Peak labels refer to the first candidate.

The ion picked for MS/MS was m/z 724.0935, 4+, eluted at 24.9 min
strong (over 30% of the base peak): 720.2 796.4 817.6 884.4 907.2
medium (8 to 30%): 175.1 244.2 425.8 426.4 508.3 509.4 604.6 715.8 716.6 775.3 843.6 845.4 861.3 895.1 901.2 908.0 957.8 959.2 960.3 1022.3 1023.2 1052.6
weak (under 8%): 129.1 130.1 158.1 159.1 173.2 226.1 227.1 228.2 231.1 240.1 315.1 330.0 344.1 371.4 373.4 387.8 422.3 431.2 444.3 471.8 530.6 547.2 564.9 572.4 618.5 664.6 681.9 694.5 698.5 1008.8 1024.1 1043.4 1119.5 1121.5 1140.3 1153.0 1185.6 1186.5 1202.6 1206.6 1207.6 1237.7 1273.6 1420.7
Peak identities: {"y1 +R": 175.1, "y3 +FW": 508.3, "y6^2 +RAD": 425.8, "y8 +GD": 1022.3, "y9^2 +A": 547.2, "y10^2 +N": 604.6, "y21^3": 817.6, "y23^3 +AE": 884.4, "b2 +SR": 244.2, "b3 +A": 315.1, "b4 +E": 444.3, "b5 +Q": 572.4, "b7^2 +MA": 387.8, "b8 +S": 861.3, "b8^2": 431.2, "b12": 1273.6, "b15^2 +QRE": 843.6, "b16^2 +N": 901.2, "b22^3": 796.4, "b24^3 +FW": 907.2, "y2-NH3": 344.1, "b2-H2O": 226.1, "b2-NH3": 227.1, "Imm-W": 159.1, "y3 iso1": 509.4}
Peptide candidates:
* SRAEQMASVQNAQRENAGDRADFWR (high)
Molecular formula: C118H185N43O41S | Theoretical neutral mass: 2892.3434 Da | Intensity explained: 53% | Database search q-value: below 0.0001 | Order not shown by the fragments: S1-R2, M6-A7, V9-A12, Q13-E15, G18-D19, R20-D22, F23-W24

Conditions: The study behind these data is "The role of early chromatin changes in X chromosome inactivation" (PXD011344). Origin (species): Mus musculus. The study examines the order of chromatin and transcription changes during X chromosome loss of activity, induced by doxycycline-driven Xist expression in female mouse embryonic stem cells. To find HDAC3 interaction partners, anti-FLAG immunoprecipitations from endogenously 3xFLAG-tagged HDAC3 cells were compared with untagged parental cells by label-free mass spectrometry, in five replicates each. Sample conditions: strain: TX1072 female embryonic stem cell line or derived clone; material: embryonic stem cell nuclear extract; extract: anti-FLAG immunoprecipitation, on-bead digest. Digestion: trypsin. Instrument and fragmentation method: Orbitrap Fusion, HCD. Fragment tolerance: 0.5 m/z.